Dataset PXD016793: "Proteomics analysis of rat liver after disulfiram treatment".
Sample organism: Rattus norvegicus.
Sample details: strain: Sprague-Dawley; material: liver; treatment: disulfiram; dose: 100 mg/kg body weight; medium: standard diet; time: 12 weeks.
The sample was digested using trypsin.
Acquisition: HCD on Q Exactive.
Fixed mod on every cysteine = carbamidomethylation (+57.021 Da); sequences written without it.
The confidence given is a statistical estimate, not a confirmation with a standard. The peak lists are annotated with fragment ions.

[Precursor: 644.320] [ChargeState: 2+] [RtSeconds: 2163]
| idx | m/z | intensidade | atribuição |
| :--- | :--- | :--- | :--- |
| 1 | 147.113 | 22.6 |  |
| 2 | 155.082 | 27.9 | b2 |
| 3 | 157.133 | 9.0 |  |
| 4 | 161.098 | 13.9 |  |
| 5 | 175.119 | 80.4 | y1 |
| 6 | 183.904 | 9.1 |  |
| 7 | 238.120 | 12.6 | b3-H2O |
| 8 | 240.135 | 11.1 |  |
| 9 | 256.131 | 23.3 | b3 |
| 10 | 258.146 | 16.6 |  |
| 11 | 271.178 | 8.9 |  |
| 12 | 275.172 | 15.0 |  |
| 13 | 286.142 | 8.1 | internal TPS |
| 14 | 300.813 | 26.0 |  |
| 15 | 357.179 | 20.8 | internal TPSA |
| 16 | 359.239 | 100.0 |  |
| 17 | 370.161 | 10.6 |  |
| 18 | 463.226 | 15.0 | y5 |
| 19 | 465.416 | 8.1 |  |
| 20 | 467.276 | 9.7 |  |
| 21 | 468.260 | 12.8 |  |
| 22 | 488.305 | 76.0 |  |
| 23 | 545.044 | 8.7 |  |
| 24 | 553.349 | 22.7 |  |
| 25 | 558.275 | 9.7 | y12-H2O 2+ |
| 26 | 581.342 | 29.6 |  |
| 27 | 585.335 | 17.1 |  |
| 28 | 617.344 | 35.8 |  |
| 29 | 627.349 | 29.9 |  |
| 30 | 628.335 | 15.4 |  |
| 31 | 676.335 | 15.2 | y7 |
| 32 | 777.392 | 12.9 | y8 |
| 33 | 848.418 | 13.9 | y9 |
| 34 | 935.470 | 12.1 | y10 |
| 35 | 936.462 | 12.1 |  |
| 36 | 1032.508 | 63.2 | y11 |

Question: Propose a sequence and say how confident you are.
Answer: GPTPSATNVGSSGR (0.99)

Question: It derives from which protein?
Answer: Protein transport protein Sec61 subunit beta (Sec61b, F7F271), residues 3 to 16.

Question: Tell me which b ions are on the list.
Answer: b2 and b3.

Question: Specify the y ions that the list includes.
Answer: y1, y5, y7, y8, y9, y10 and y11.